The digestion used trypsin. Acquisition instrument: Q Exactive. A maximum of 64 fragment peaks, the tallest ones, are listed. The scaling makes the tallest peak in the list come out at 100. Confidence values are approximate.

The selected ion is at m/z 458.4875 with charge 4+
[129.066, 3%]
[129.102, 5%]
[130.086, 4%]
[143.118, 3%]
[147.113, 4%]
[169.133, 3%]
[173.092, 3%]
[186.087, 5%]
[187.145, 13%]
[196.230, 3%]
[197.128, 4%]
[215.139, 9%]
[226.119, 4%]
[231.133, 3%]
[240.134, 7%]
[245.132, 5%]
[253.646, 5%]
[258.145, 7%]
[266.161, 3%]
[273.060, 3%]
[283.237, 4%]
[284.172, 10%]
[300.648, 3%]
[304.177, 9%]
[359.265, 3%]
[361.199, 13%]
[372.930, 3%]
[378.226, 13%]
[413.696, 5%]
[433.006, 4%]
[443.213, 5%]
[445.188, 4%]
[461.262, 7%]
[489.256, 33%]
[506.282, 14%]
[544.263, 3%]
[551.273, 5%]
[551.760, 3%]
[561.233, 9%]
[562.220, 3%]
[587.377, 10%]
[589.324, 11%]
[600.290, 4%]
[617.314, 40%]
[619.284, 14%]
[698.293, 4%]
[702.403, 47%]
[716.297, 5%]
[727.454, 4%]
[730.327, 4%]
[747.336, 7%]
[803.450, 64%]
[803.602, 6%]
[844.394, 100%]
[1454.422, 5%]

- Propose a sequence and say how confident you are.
  RFGQQLGSLPQGYDHK
Match confidence: 99%

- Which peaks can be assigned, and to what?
  129.102 -> y1-H2O | 130.086 -> y1-NH3 | 147.113 -> y1 | 186.087 -> int GQ | 226.119 -> int PQ | 240.134 -> int LGS-H2O | 245.132 -> b4^2+ | 258.145 -> int LGS | 266.161 -> y2-H2O | 284.172 -> y2 | 300.648 -> b5-NH3^2+ | 304.177 -> b2 | 361.199 -> b3 | 413.696 -> y7-H2O^2+ | 461.262 -> a4 | 489.256 -> b4 | 551.273 -> y10^2+ | 561.233 -> int PQGYD | 589.324 -> a5 | 600.290 -> b5-NH3 | 617.314 -> b5 | 619.284 -> y5 | 698.293 -> int PQGYDH | 747.336 -> y6 | 844.394 -> y7

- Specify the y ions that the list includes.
  y1, y2, y5, y6, y7 and y10.

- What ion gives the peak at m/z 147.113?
  The ion y1 gives the peak at m/z 147.113; it corresponds to the last residue (K), charge 1+.